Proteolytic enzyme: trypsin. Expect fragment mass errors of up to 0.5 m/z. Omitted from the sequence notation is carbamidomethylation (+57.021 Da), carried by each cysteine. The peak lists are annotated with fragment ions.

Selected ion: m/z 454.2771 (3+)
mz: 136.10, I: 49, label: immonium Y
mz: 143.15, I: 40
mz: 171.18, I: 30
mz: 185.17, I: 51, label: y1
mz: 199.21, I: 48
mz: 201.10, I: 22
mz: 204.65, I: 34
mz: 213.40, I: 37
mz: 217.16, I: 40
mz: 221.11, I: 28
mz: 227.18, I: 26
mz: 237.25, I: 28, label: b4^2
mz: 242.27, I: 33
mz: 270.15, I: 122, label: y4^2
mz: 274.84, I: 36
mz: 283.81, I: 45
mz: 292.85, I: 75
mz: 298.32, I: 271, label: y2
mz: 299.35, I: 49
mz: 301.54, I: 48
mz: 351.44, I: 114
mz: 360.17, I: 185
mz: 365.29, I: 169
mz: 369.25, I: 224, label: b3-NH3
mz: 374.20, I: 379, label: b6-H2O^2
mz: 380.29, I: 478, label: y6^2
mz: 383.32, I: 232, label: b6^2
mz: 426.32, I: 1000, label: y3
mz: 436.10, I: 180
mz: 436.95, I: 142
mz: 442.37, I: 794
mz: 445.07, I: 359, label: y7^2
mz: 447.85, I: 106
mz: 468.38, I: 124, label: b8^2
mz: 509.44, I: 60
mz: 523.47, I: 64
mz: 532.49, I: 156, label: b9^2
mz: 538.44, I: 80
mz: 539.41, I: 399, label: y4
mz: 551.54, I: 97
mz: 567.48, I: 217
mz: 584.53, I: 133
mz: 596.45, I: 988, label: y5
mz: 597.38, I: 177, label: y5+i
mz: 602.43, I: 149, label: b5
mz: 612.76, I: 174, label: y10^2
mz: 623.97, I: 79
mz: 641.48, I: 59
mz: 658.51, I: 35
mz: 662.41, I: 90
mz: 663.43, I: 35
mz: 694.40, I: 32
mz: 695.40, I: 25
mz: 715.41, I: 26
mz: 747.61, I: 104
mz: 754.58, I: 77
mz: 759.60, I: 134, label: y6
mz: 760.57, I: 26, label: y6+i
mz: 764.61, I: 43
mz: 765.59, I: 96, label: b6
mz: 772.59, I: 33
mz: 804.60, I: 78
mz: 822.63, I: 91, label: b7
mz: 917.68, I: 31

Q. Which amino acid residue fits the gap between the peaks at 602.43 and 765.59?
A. Observed difference: 163.16. Matching residue: tyrosine (Y). Residue mass: 163.06.

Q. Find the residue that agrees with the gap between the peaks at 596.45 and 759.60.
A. The residue matching the gap of 163.15 is tyrosine (Y), residue mass 163.06.

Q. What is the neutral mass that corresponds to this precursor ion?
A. 1359.809 Da, i.e. (m/z − 1.00728) × 3.

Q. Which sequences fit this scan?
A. K[+8.0142]K[+8.0142]LSEYGLQLR[+10.0083]
Confidence in the match: confident, 99%
Next best: -

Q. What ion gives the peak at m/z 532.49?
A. m/z 532.49 is b9^2: the first 9 residues (KKLSEYGLQ), charge 2+.

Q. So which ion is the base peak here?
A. m/z 426.32 corresponds to y3, i.e. the last 3 residues (QLR), charge 1+.